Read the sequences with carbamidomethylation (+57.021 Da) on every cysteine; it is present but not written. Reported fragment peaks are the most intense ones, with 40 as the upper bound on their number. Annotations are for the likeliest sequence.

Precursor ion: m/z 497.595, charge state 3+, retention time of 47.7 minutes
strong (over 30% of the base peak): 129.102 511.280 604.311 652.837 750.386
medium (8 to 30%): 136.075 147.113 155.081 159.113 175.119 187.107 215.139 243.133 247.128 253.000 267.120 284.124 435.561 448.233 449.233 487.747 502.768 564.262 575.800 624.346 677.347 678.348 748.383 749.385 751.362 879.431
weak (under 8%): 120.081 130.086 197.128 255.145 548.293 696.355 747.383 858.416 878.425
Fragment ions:
175.119  y1
624.346  y6
511.280  y10++
575.800  y11++
604.311  y12++
652.837  y13++
435.561  y13+++
696.355  y14++
187.107  b2
255.145  y2-NH3
502.768  y10-NH3++
159.113  a2
155.081  internal PG
284.124  internal PGE
Sequence: VSPGEPGSRPSPAPR
Confidence: 0.99
Modifications: none; Formula: C63H103N21O21; Monoisotopic mass: 1489.7637 Da; Cleavages seen: 7 of 14; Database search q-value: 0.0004; Source protein: FERM, ARHGEF and pleckstrin domain-containing protein 1 (FARP1, G7NJI7); Residues: 417-431; Order not shown by the fragments: P6-R9, P10-P14

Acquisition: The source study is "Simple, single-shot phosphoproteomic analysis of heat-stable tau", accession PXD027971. The study covers Macaca mulatta and Rattus norvegicus. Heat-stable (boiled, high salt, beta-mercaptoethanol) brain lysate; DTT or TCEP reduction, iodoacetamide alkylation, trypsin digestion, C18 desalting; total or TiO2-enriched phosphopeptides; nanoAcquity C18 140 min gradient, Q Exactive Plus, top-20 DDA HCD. Peptides were generated by digestion with trypsin.